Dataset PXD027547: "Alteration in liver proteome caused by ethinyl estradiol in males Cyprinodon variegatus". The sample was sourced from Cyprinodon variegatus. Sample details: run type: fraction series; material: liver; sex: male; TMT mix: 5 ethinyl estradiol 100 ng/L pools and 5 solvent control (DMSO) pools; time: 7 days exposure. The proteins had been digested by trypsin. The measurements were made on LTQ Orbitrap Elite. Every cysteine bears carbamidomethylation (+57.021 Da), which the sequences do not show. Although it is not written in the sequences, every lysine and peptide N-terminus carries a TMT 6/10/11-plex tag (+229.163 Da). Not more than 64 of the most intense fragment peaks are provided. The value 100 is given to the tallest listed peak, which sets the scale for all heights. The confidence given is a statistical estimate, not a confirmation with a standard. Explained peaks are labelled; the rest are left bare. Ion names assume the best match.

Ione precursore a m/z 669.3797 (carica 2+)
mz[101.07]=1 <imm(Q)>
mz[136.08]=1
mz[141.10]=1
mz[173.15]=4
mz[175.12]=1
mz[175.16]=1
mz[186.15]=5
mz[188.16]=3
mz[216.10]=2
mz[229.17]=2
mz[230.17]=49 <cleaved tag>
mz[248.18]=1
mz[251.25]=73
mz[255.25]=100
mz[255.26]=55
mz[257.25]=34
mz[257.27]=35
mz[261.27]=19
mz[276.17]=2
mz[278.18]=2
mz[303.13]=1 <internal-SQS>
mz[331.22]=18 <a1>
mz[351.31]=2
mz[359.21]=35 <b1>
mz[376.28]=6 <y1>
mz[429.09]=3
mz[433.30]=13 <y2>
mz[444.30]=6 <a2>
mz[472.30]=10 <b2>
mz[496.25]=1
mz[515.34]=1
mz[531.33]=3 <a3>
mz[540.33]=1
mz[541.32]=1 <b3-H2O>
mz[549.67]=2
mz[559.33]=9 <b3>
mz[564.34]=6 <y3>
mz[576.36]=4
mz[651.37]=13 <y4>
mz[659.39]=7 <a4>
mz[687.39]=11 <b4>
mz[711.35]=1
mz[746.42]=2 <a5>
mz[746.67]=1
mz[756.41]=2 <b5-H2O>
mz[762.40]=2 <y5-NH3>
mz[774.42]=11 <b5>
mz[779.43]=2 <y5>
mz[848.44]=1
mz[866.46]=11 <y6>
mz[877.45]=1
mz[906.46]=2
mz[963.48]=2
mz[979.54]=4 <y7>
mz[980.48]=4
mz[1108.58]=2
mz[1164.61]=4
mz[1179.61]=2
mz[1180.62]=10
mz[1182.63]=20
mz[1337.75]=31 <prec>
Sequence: EISQSMGK
Confidence in the match: very high
Lower-ranked matches: nothing close
Modifications: only the fixed ones
Calculated monoisotopic mass: 1336.7426 Da
Precursor error: +1.7 ppm
Intensity explained: 38%
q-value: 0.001
Observed mass: 1336.745 Da
Residues whose order the peaks leave open: none